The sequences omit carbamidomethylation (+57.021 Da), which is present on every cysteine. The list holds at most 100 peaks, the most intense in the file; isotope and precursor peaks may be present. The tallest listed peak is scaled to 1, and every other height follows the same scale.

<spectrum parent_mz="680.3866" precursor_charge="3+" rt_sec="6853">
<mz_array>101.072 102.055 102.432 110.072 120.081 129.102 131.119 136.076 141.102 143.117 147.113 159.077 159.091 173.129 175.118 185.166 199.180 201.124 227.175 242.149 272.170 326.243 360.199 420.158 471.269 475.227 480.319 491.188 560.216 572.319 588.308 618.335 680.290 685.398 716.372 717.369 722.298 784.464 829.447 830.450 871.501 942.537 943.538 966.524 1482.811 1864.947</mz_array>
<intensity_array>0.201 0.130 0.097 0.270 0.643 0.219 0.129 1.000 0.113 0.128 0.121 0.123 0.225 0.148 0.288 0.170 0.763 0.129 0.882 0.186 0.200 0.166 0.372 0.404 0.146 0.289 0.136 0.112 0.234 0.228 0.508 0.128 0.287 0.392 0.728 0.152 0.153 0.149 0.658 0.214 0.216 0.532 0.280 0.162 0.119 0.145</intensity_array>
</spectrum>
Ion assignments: 175.118 y1; 360.199 y3; 475.227 y4; 588.308 y5; 716.372 y6; 829.447 y7; 942.537 y8; 227.175 b2; 326.243 b3; 480.319 b5-H2O; 966.524 b10-H2O; 199.180 a2; 159.077 int. AS; 173.129 int. TV-CO; 201.124 int. TV; 242.149 int. LQ; 101.072 imm(Q); 717.369 y6 iso1; 830.450 y7 iso1; 943.538 y8 iso1
Plausible peptides:
1. ILVATVDNASILLQIDNAR 99%
Modified residues: none
Monoisotopic mass: 2038.1423 Da
Precursor error: -2.1 ppm
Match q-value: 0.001
Source protein: Keratin, type I cytoskeletal 17 (Krt17, Q9QWL7)
Location: 145-163
Organism: Mus musculus
Observed mass: 2038.138 Da

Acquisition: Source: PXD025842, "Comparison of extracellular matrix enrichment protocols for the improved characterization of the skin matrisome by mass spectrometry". The origin of the sample is Mus musculus. Digestion enzyme: trypsin. The instrument used was Q Exactive HF.